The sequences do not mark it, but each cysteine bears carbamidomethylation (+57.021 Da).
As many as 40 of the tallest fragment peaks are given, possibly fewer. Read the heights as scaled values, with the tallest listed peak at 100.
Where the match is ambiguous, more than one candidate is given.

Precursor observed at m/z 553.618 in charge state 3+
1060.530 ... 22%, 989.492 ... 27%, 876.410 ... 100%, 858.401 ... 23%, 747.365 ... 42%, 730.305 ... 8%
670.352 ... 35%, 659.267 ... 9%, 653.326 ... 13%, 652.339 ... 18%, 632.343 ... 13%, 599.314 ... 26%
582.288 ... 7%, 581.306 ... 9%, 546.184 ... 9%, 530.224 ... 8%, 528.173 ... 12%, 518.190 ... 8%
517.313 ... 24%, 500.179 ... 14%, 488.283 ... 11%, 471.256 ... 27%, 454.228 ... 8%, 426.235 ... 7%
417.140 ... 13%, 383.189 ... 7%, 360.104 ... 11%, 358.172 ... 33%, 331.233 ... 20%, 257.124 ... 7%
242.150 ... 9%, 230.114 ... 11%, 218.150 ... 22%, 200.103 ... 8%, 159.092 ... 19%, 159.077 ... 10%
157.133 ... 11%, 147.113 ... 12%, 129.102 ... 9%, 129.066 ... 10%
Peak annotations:
147.113 → y1 +K
218.150 → y2 +A
331.233 → y3 +L
517.313 → y4 +W
632.343 → y5 +D
747.365 → y6 +D
876.410 → y7 +E
989.492 → y8 +I
1060.530 → y9 +A
159.077 → b2 +TG
230.114 → b3 +A
358.172 → b4 +Q
471.256 → b5 +L
599.314 → b6 +Q
670.352 → b7 +A
129.102 → y1-H2O
858.401 → y7-H2O
454.228 → b5-NH3
581.306 → b6-H2O
582.288 → b6-NH3
652.339 → b7-H2O
653.326 → b7-NH3
129.066 → internal GA
200.103 → internal AQ
242.150 → internal QL
257.124 → internal GAQ
360.104 → internal EDD
417.140 → internal DDW
530.224 → internal DDWL
546.184 → internal EDDW
159.092 → W immonium
Likeliest peptide: TGAQLQAIEDDWLAK (prob. 99%)
Share of listed intensity explained: 87% | Cleavages seen: 13 of 14 | Source protein: Isocitrate lyase (SMACR_04370, A0A8S8ZJP5) | Taxon: Sordaria macrospora | Precursor neutral mass: 1657.832 Da

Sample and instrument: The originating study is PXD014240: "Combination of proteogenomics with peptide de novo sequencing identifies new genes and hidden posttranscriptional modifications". Sample: Sordaria macrospora. Sample details: strain: R19027 (wild type); genotype: wild type; genome: PRJNA391581; material: mycelium; time: 7 days; medium: BMM liquid medium; method: trypsin digestion, pH 8. Digestion: trypsin.